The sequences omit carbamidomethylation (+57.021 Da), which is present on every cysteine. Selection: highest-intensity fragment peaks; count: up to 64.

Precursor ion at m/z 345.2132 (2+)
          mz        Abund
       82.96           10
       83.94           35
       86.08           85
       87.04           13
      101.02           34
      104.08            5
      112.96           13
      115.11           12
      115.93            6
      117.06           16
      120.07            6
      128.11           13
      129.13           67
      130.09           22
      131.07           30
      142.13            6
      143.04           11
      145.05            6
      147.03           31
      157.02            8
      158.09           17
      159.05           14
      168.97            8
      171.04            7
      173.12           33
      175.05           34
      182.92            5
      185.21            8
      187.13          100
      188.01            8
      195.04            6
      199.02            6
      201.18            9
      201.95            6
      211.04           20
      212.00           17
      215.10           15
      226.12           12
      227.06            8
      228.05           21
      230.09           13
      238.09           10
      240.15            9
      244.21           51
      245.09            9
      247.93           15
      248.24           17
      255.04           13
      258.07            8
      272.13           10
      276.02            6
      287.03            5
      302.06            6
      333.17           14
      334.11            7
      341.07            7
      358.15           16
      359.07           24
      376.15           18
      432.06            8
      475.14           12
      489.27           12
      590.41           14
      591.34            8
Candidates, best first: {"VSGIVSK": "65%", "VTLGTAK": "15%"}
More than one peptide fits the precursor and some of the fragments.
Peak assignments, taking the likeliest candidate: {"86.08": "Imm-L/I", "129.13": "y1-H2O", "147.03": "y1", "168.97": "b2-H2O", "187.13": "b2", "226.12": "b3-H2O", "244.21": "b3", "333.17": "y3", "590.41": "y6"}

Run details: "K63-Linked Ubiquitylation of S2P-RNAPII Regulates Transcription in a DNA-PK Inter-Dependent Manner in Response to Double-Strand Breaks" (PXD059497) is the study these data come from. organism=Homo sapiens. Experimental condition: strain: U2OS; material: cell lysate immunoprecipitate; treatment: neocarzinostatin; time: 2 h; antibody: control IgG; extract: immunoprecipitation, on-bead digestion. Digestion was done with trypsin. Peptides were fragmented with HCD and the spectra were recorded on Orbitrap Fusion Lumos. The fragment scans are low resolution (about ±0.5 m/z).